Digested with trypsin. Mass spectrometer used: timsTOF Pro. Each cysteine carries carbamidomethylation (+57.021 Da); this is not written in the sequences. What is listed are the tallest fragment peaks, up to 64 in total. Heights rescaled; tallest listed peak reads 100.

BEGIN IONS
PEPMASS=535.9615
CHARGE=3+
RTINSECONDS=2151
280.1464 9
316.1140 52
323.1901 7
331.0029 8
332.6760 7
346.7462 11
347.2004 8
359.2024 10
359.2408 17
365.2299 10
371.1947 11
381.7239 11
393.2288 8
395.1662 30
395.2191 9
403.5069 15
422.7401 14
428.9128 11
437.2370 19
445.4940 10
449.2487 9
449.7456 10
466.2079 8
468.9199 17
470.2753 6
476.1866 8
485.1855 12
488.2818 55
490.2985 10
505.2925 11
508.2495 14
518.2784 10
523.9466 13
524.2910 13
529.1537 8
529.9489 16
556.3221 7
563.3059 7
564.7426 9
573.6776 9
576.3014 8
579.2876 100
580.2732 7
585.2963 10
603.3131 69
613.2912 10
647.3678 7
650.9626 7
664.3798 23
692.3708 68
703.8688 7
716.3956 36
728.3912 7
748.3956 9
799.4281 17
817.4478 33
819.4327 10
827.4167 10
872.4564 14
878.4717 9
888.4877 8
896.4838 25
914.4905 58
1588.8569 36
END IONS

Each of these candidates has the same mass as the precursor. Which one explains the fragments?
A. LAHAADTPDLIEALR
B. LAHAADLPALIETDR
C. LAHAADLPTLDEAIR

C, that is, LAHAADLPTLDEAIR.

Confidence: 99%
Matched peaks: internal DEA (316.1140), y3+ (359.2408), a4+ (365.2299), internal AADL (371.1947), b4+ (393.2288), internal HAAD (395.1662), b8++ (395.2191), y4-H2O+ (470.2753), y4+ (488.2818), y9-H2O++ (505.2925), p-H2O+++ (529.9489), b6+ (579.2876), y5-H2O+ (585.2963), y5+ (603.3131), a7+ (664.3798), b7+ (692.3708), y6+ (716.3956), y7-H2O+ (799.4281), y7+ (817.4478), b9-H2O+ (872.4564), y8-H2O+ (896.4838), y8+ (914.4905)